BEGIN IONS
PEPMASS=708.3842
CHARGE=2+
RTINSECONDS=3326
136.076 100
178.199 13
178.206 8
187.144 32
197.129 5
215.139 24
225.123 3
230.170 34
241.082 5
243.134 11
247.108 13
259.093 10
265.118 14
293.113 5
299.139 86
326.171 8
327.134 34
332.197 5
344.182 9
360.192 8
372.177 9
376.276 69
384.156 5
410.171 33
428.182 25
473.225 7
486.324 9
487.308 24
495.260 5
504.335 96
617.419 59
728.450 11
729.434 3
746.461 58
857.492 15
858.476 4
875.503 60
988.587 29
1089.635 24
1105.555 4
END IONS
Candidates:
1. YYTLEEIQK(+229.16)	99%
PTMs: a TMT 6/10/11-plex tag on K9
Elemental formula: C63[13C]4H103N12[15N]O20
Share of listed intensity explained: 95%
From protein: Cytochrome b5 (Cyb5a, P56395)
Position in protein: 11-19
Taxon: Mus musculus
Residues whose order the peaks leave open: none
Fragment annotation:
Imm-Y	136.076
y2	504.335
a2	299.139
y1	376.276
y5	875.503
y3	617.419
y4	746.461
intact tag	230.170
b2	327.134
b3-H2O	410.171
TL-CO internal	187.144
y6	988.587
b3	428.182
y2-NH3	487.308
y7	1089.635
TL internal	215.139
y5-H2O	857.492
YT internal	265.118
YT-H2O internal	247.108
LE internal	243.134
y4-H2O	728.450
EE internal	259.093
TLE internal	344.182
LEE internal	372.177
y2-H2O	486.324
TLE-H2O internal	326.171
TLEE internal	473.225
TL-H2O internal	197.129
EE-H2O internal	241.082
y5-NH3	858.476
y4-NH3	729.434
LE-H2O internal	225.123

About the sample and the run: The sample material stems from Mus musculus. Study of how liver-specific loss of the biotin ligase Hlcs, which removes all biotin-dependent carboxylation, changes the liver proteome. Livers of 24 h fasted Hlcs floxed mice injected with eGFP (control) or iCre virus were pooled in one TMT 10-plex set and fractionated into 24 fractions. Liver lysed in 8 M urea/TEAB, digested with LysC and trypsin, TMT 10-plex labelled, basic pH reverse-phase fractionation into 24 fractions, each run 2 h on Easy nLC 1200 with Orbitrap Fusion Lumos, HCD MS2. Sample details: run type: fraction series; material: liver; genotype: Hlcs floxed; time: 24 h fasted; tmt mix: eGFP-injected control and iCre-injected Hlcs liver knockout; fraction: 18. The proteins underwent trypsin digestion. Instrument: Orbitrap Fusion Lumos; fragmentation: HCD.